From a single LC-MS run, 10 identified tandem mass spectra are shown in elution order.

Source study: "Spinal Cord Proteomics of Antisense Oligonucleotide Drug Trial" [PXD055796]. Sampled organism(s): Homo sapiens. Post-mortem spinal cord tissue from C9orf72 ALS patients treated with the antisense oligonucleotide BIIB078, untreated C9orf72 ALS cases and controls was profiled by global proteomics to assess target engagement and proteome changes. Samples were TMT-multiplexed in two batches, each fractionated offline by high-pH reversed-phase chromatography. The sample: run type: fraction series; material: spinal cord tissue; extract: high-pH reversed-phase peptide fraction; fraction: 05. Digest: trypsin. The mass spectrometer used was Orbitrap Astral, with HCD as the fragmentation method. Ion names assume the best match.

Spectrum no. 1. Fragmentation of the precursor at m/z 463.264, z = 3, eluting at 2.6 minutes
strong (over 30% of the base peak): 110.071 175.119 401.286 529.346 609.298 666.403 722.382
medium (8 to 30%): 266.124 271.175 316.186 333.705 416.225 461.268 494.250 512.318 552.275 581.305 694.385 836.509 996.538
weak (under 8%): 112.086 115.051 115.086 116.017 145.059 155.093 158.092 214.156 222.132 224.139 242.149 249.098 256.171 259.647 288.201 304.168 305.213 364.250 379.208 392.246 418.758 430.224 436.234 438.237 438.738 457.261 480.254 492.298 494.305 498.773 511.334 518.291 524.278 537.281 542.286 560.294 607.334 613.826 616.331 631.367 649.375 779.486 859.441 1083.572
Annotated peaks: 175.119 y(1) +R | 288.201 y(2) +L | 401.286 y(3) +L | 529.346 y(4) +Q | 666.403 y(5) +H | 333.705 y(5)^2 | 779.486 y(6) +L | 836.509 y(7) +G | 418.758 y(7)^2 | 996.538 y(8) +C(+57.02) | 498.773 y(8)^2 | 392.246 b(1) +(+304.21)-S | 552.275 b(2) +C(+57.02) | 609.298 b(3) +G | 722.382 b(4) +L | 859.441 b(5) +H | 430.224 b(5)^2 | 494.250 b(6)^2 +Q | 607.334 b(8)^2 +LL | 158.092 y(1)-17 | 271.175 y(2)-17 | 511.334 y(4)-18 | 512.318 y(4)-17 | 649.375 y(5)-17 | 542.286 b(7)-17^2 | 364.250 a(1) | 524.278 a(2) | 581.305 a(3) | 694.385 a(4) | 457.261 precursor-18^3 | 214.156 int QL-28 | 242.149 int QL | 266.124 int HQ | 379.208 int LHQ | 110.071 H immonium | 112.086 R-17 immonium | 305.213 whole tag
Rank 1: (+304.21)-SC(+57.02)GLHQLLR, probability 99%

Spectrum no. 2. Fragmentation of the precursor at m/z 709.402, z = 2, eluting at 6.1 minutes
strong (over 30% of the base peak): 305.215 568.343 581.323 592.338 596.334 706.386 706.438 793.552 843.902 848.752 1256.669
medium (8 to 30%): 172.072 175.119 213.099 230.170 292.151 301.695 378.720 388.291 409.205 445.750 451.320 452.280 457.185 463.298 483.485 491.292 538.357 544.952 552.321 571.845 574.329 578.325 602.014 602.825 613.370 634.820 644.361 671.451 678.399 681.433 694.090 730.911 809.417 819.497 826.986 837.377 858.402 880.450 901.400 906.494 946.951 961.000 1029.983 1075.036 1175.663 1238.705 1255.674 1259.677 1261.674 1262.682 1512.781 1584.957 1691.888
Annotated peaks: 451.320 y(1) +K(+304.21) | 538.357 y(2) +S | 706.438 y(4) +PA | 452.280 b(1) +(+304.21)-F | 581.323 b(2) +E | 809.417 b(4) +MP | 880.450 b(5) +A | 305.215 whole tag
Rank 1: (+304.21)-FEMPASK(+304.21), probability 90%
Protein: Microsomal triglyceride transfer protein large subunit (MTTP, P55157) | Species: Homo sapiens

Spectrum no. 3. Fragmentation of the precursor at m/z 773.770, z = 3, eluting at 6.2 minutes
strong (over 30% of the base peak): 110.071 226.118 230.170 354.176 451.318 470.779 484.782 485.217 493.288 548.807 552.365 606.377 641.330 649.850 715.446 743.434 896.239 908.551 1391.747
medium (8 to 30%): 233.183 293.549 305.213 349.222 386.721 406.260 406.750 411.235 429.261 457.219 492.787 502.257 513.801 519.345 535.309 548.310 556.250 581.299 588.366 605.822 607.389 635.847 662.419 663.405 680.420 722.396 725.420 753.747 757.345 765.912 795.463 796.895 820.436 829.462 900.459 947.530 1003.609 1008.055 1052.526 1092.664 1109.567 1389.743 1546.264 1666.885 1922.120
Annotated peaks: 451.318 y(1) +K(+304.21) | 552.365 y(2) +T | 680.420 y(3) +Q | 795.463 y(4) +D | 908.551 y(5) +L | 1092.664 y(7) +AL | 406.260 b(1) +(+304.21)-T | 519.345 b(2) +L | 606.377 b(3) +S | 743.434 b(4) +H | 484.782 b(6)^2 +PQ | 548.807 b(7)^2 +Q | 649.850 b(9)^2 +MA | 820.436 b(12)^2 +LLD | 662.419 y(3)-18 | 663.405 y(3)-17 | 1003.609 y(6)-18 | 588.366 b(3)-18 | 725.420 b(4)-18 | 605.822 b(8)-17^2 | 641.330 b(9)-17^2 | 715.446 a(4) | 226.118 int PQ | 354.176 int PQQ | 485.217 int PQQM | 556.250 int PQQMA | 110.071 H immonium | 305.213 whole tag
Rank 1: (+304.21)-TLSHPQQMALLDQTK(+304.21), probability 99%
Protein: Talin-1 (TLN1, Q9Y490) | Species: Homo sapiens

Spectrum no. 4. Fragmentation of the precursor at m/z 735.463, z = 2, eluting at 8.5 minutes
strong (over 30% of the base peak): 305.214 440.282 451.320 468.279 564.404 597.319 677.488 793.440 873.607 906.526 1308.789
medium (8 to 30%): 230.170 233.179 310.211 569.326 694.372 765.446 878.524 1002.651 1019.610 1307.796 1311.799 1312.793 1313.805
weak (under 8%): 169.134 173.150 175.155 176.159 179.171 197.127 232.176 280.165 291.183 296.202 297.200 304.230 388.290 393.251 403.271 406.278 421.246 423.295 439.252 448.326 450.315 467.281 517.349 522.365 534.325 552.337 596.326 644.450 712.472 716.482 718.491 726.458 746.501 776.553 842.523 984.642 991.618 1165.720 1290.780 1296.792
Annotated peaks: 451.320 y(1) +K(+304.21) | 564.404 y(2) +L | 677.488 y(3) +L | 776.553 y(4) +V | 873.607 y(5) +P | 1002.651 y(6) +E | 468.279 b(1) +(+304.21)-Y | 597.319 b(2) +E | 694.372 b(3) +P | 793.440 b(4) +V | 906.526 b(5) +L | 1019.610 b(6) +L | 984.642 y(6)-18 | 440.282 a(1) | 569.326 a(2) | 765.446 a(4) | 878.524 a(5) | 991.618 a(6) | 726.458 precursor-18^2 | 169.134 int PV-28 | 197.127 int PV | 310.211 int PVL | 423.295 int PVLL | 439.252 int EPVL | 305.214 whole tag
Rank 1: (+304.21)-YEPVLLK(+304.21), probability 99%
Protein: Receptor-type tyrosine-protein phosphatase zeta (PTPRZ1, P23471) | Species: Homo sapiens

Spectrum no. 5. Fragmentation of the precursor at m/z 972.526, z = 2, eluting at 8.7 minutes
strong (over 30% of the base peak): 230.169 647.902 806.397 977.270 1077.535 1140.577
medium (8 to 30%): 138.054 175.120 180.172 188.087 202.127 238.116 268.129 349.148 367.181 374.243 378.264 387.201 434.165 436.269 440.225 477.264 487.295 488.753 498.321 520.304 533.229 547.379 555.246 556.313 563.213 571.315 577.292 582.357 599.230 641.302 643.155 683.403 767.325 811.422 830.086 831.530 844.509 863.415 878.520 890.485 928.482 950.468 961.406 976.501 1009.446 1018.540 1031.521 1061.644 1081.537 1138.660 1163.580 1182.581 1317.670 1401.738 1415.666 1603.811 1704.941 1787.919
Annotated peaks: 582.357 y(2) +MK(+304.21) | 683.403 y(3) +T | 1138.660 y(7) | 477.264 b(2) +(+304.21)-GD | 806.397 b(6) | 863.415 b(7) +G | 976.501 b(8) +L
Rank 1: (+304.21)-GDSGGQGLWVTMK(+304.21), probability 90%
Protein: Dedicator of cytokinesis protein 2 (DOCK2, Q92608) | Species: Homo sapiens

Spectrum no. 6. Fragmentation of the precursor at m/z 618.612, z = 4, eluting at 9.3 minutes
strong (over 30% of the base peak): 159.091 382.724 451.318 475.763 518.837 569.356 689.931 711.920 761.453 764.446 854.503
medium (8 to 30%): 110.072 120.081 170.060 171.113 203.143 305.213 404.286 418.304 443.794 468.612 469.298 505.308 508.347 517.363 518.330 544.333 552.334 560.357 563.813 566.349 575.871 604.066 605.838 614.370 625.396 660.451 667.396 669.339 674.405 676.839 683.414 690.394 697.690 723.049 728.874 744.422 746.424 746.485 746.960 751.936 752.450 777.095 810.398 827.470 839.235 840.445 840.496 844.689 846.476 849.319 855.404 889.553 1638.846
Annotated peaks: 451.318 y(1) +K(+304.21) | 566.349 y(2) +D | 667.396 y(3) +T | 764.446 y(4) +P | 382.724 y(4)^2 | 475.763 y(5)^2 +W | 469.298 b(3)^2 +(+304.21)-K(+304.21)AE | 518.837 b(4)^2 +V | 569.356 b(5)^2 +T | 683.414 b(7)^2 +LD | 711.920 b(8)^2 +G | 761.453 b(9)^2 +V | 854.503 b(10)^2 +W | 746.424 y(4)-18 | 560.357 b(5)-18^2 | 674.405 b(7)-18^2 | 752.450 b(9)-18^2 | 159.091 W immonium | 305.213 whole tag
Rank 1: (+304.21)-K(+304.21)AEVTLDGVWPTDK(+304.21), probability 99%
Protein: Nuclear pore complex protein Nup98-Nup96 (NUP98, P52948) | Species: Homo sapiens

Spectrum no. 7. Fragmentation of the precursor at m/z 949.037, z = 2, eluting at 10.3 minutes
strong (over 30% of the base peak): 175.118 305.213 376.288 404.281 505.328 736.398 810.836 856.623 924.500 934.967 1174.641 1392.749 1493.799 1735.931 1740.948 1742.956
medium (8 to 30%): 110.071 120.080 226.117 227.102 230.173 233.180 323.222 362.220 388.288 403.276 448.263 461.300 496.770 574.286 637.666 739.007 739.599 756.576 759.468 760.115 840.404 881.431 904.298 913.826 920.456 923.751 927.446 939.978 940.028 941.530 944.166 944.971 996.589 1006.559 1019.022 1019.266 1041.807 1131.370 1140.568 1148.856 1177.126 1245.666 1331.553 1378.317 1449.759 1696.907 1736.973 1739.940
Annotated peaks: 175.118 y(1) +R | 759.468 y(7) | 1174.641 y(11) | 1245.666 y(12) +A | 1392.749 y(13) +F | 1493.799 y(14) +T | 404.281 b(1) +(+304.21)-V | 505.328 b(2) +T | 376.288 a(1) | 940.028 precursor-18^2 | 120.080 F immonium | 305.213 whole tag
Rank 1: (+304.21)-VTFATANESSALLIR, probability 90%
Protein: PX domain-containing protein kinase-like protein (PXK, Q7Z7A4) | Species: Homo sapiens

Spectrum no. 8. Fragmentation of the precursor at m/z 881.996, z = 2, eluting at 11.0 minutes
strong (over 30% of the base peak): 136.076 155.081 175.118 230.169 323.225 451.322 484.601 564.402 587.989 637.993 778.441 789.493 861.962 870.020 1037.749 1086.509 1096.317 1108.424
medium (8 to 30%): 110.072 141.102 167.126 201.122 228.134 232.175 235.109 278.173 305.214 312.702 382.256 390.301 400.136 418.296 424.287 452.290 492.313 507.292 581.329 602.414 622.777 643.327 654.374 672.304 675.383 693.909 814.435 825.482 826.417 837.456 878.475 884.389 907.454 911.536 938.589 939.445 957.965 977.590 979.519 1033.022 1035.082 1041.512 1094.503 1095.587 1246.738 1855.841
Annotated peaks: 451.322 y(1) +K(+304.21) | 564.402 y(2) +L | 938.589 y(5) +NFI | 452.290 b(1) +(+304.21)-F | 581.329 b(2) +E | 939.445 b(5) +DEN | 1086.509 b(6) +F | 424.287 a(1) | 305.214 whole tag
Rank 1: (+304.21)-FEDENFILK(+304.21), probability 90%
Protein: Peptidyl-prolyl cis-trans isomerase A (PPIA, P62937) | Species: Homo sapiens

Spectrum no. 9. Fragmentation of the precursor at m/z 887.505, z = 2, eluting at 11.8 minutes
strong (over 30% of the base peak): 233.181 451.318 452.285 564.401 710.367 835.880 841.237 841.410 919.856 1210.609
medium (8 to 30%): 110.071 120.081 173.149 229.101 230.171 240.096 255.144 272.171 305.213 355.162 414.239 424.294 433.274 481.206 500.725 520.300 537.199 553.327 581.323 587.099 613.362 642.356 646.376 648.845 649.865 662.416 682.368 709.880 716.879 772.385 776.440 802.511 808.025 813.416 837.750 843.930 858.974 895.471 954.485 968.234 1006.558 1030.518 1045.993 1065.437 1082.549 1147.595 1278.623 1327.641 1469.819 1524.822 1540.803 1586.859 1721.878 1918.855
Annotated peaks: 451.318 y(1) +K(+304.21) | 564.401 y(2) +I | 452.285 b(1) +(+304.21)-F | 581.323 b(2) +E | 710.367 b(3) +E | 841.410 b(4) +M | 954.485 b(5) +I | 1082.549 b(6) +Q | 1210.609 b(7) +Q | 802.511 y(4)-18 | 424.294 a(1) | 553.327 a(2) | 682.368 a(3) | 813.416 a(4) | 120.081 F immonium | 305.213 whole tag
Rank 1: (+304.21)-FEEMIQQIK(+304.21), probability 99%
Protein: T-complex protein 1 subunit epsilon (CCT5, P48643) | Species: Homo sapiens

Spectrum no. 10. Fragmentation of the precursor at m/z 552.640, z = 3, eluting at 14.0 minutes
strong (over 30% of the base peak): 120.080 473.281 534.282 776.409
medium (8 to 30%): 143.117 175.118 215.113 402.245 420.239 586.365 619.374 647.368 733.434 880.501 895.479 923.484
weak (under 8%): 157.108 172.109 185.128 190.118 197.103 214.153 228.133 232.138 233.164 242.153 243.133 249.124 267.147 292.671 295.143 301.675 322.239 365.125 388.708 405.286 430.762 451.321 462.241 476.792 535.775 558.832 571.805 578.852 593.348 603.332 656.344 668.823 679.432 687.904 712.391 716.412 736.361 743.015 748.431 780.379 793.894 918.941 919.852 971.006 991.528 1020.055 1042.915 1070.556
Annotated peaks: 175.118 y(1) +R | 232.138 y(2) +G | 402.245 y(4) +GI | 473.281 y(5) +A | 586.365 y(6) +L | 733.434 y(7) +F | 880.501 y(8) +F | 420.239 b(1) +(+304.21)-D | 534.282 b(2) +N | 647.368 b(3) +L | 776.409 b(4) +E | 923.484 b(5) +F | 157.108 y(1)-18 | 215.113 y(2)-17 | 716.412 y(7)-17 | 991.528 y(9)-18 | 619.374 a(3) | 895.479 a(5) | 185.128 int LA | 228.133 int NL | 243.133 int LE | 267.147 int FF-28 | 295.143 int FF | 120.080 F immonium
Rank 1: (+304.21)-DNLEFFLAGIGR, probability 99%
Protein: Fatty acid synthase (FASN, P49327) | Species: Homo sapiens